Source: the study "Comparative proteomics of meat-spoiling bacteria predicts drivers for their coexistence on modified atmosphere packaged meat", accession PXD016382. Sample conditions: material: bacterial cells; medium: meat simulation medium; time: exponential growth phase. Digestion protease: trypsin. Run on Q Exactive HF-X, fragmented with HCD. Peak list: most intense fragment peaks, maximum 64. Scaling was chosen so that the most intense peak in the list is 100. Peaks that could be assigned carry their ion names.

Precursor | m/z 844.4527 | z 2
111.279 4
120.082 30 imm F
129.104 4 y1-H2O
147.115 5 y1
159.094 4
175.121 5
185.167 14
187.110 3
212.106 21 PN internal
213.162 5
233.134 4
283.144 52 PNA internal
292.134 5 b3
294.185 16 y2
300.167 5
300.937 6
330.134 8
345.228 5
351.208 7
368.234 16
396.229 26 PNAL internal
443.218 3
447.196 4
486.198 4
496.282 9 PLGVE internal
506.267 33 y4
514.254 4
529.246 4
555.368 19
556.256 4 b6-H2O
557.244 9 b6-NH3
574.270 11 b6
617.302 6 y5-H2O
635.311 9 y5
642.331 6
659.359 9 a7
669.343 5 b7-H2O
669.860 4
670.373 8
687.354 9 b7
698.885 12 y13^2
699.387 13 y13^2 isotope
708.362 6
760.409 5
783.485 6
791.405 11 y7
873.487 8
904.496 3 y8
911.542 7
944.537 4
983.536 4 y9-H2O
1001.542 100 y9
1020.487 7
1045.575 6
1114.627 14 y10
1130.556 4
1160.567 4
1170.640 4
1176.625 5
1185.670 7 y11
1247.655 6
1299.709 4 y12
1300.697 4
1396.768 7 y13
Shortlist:
  SGFPNALPLGVEPDFK (99%)
Monoisotopic mass: 1686.8617 Da
Error: +17.2 ppm
Backbone bonds with an ion: 11 of 15
Precursor neutral mass: 1686.891 Da
Residues the ladder does not order: S1-F3, G10-V11, P13-D14
Likely co-fragmented peptide: DVDIAMTALSEAGIQR (2+, m/z 845.44): y1 175.12, b3 330.13, b4 443.22, b5 514.25, y7 760.41, y8 873.49, y10 1045.58, y11 1176.63, y12 1247.66